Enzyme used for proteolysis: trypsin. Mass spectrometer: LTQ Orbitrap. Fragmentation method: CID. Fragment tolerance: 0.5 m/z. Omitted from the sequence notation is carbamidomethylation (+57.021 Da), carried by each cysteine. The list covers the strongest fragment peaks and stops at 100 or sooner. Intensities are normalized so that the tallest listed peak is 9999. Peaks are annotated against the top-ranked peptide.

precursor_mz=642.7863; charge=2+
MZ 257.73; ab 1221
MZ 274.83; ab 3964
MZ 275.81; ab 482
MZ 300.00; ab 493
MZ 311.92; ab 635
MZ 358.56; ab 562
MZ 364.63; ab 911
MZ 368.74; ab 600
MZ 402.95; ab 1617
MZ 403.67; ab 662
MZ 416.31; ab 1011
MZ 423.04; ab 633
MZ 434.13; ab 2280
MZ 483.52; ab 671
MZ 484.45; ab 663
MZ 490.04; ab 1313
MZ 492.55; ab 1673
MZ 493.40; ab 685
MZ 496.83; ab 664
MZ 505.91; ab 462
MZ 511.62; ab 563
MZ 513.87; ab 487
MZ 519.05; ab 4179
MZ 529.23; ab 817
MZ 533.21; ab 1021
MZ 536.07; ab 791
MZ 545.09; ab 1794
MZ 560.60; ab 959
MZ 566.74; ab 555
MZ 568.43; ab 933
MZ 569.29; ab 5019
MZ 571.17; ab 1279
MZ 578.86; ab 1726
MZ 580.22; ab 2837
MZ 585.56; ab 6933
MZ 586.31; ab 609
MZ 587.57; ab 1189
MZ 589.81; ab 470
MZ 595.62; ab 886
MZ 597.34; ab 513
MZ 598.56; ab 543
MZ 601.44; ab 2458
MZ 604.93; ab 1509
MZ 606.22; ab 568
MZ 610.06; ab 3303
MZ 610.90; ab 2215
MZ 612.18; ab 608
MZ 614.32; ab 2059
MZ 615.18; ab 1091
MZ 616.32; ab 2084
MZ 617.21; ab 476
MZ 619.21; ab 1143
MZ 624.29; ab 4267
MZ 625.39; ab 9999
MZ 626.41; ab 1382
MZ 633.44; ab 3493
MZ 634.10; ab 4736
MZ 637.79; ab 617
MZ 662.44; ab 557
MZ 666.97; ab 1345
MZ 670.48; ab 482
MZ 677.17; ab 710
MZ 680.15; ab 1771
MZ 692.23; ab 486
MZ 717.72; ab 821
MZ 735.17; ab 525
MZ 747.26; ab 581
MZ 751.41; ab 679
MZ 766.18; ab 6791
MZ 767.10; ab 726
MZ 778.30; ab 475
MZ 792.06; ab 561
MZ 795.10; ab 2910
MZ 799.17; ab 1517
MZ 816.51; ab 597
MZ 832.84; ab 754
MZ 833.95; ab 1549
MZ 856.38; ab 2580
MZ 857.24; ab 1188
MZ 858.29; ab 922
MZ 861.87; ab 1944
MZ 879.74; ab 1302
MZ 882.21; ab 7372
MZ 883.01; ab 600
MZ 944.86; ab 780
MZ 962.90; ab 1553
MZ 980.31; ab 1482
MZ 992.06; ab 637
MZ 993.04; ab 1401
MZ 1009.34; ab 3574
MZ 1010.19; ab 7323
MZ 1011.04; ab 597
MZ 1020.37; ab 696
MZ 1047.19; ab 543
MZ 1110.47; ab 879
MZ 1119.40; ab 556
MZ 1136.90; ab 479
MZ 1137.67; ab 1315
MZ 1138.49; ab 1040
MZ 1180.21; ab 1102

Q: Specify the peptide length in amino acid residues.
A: Peptide length = 11 residues.

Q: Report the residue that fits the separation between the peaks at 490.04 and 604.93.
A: The gap is 114.89, which matches aspartate (D), residue mass 115.03.

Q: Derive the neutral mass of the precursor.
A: By the relation M = (m/z − 1.00728) × 2, M is 1283.558 Da.

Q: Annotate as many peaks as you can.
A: 434.13 is y4, 533.21 is y5 +V, 680.15 is y6 +F, 795.10 is y7 +D, 882.21 is y8 +S, 1010.19 is y9 +Q, 585.56 is y10++ +C, 274.83 is b2 +NC, 402.95 is b3 +Q, 490.04 is b4 +S, 604.93 is b5 +D, 980.31 is b8 +FVE, 257.73 is b2-NH3, 735.17 is b6-NH3, 633.44 is precursor-H2O++, 1011.04 is y9 isotope

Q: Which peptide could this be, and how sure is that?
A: NCQSDFVEGTK
Confidence in the match: 0.99

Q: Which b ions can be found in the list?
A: b2, b3, b4, b5 and b8.